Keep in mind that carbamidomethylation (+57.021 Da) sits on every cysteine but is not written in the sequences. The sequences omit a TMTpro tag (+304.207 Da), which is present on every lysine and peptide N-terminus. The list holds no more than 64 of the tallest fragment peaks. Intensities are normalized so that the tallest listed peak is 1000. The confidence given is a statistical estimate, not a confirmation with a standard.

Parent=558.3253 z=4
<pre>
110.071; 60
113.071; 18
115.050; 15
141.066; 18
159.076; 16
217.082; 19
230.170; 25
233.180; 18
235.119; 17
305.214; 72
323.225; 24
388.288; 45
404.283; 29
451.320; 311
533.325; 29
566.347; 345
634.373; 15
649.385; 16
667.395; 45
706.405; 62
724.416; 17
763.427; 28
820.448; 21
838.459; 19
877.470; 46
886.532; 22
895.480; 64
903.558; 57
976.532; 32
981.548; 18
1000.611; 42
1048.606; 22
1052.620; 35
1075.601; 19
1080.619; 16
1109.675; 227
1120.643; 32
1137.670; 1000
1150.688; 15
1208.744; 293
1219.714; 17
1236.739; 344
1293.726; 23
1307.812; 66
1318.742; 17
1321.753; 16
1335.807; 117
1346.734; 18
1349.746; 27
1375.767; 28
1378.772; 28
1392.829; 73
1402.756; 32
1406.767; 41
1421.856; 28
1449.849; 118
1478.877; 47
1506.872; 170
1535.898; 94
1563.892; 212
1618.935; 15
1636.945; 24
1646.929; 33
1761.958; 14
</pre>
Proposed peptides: {"VETLRPHVVGGGGTDK": "99%"}
Modifications: only the fixed ones
Formula: C85[13C]14H166N24[15N]4O29
Precursor mass error: -0.3 ppm
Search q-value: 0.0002
Source protein: Serine/threonine-protein kinase MARK2 (Mark2, O08679)
Position in protein: 599-614
Precursor neutral mass: 2229.272 Da
Order taken from the database: L4-R5
Identified fragments:
m/z 451.32: y1
m/z 566.35: y2
m/z 667.40: y3
m/z 724.42: y4
m/z 838.46: y6
m/z 895.48: y7
m/z 404.28: b1
m/z 533.33: b2
m/z 634.37: b3
m/z 903.56: b5
m/z 1000.61: b6
m/z 1137.67: b7
m/z 1236.74: b8
m/z 1335.81: b9
m/z 1392.83: b10
m/z 1449.85: b11
m/z 1506.87: b12
m/z 1563.89: b13
m/z 649.39: y3-H2O
m/z 706.41: y4-H2O
m/z 763.43: y5-H2O
m/z 820.45: y6-H2O
m/z 877.47: y7-H2O
m/z 976.53: y8-H2O
m/z 1075.60: y9-H2O
m/z 886.53: b5-NH3
m/z 1120.64: b7-NH3
m/z 1219.71: b8-NH3
m/z 1646.93: b14-H2O
m/z 1761.96: b15-H2O
m/z 1109.68: a7
m/z 1208.74: a8
m/z 1307.81: a9
m/z 1421.86: a11
m/z 1478.88: a12
m/z 1535.90: a13
m/z 115.05: int. GG
m/z 141.07: int. GT-H2O
m/z 159.08: int. GT
m/z 217.08: int. TD
m/z 235.12: int. PH
m/z 110.07: Imm-H
m/z 305.21: tag ion

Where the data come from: The material is from Rattus norvegicus. Sample details: material: hippocampus; time: aged (70 weeks old at start); tmt mix: ethanol gavage and water gavage rats; fraction: 6. Digested with trypsin. Instrument of acquisition: Q Exactive HF.